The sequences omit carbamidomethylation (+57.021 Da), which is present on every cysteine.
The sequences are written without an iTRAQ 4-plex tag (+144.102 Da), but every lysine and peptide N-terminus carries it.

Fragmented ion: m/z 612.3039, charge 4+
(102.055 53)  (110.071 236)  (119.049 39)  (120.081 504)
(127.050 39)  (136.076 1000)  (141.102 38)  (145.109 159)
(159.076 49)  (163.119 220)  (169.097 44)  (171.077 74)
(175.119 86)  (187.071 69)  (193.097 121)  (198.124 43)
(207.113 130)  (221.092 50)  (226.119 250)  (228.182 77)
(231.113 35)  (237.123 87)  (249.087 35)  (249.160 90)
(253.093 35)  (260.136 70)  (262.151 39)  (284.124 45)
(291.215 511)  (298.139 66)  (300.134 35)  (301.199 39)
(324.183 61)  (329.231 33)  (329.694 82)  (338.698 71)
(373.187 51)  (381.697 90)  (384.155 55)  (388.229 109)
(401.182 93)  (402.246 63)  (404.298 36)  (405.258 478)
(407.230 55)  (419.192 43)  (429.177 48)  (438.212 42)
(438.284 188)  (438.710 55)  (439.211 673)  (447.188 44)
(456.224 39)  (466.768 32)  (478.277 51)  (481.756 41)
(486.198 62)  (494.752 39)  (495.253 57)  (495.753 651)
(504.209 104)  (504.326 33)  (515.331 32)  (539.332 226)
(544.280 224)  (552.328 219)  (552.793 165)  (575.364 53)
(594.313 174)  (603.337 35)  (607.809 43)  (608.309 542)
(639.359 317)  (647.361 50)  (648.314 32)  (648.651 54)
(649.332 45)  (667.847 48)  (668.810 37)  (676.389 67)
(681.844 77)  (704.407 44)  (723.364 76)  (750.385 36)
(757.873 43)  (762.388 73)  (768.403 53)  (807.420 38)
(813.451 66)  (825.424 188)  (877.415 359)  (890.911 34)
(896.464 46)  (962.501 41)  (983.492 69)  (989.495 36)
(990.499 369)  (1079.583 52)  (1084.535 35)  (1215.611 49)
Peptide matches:
* DKDDDLPQFTSAGESFNK (90%)
Elemental formula: C98[13C]9H164N25[15N]3O37
Matched intensity: 56%
Bond coverage: 16 of 17
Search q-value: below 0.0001
Protein match: Cytosol aminopeptidase (Lap3, Q9CPY7)
Location: 44-61
Precursor neutral mass: 2445.186 Da
Order taken from the database: K2-D3
Fragment ions: 439.21: b5(2+), 495.75: b6(2+), 608.31: b8(2+), 291.22: y1, 120.08: immonium F, 405.26: y2, 990.50: b6, 877.42: b5, 639.36: y4, 226.12: int. PQ, 544.28: b7(2+), 552.33: y3, 825.42: y6, 145.11: whole tag, 388.23: y2-17, 381.70: b4(2+), 681.84: b9(2+), 723.36: b10-18(2+), 762.39: b4, 260.14: b1, 983.49: y8, 187.07: int. GE, 324.18: b3(2+), 768.40: y5, 102.06: immonium E, 373.19: b4-17(2+), 647.36: b3, 1215.61: b8, 159.08: int. SA, 896.46: y7, 607.81: precursor-18(4+), 198.12: int. PQ-28, 962.50: a6, 807.42: y6-18, 750.39: y5-18, 1084.54: y9

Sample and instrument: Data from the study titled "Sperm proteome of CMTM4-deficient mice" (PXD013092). The sample was obtained from Mus musculus. Enzyme used for proteolysis: trypsin. MS used: Q Exactive.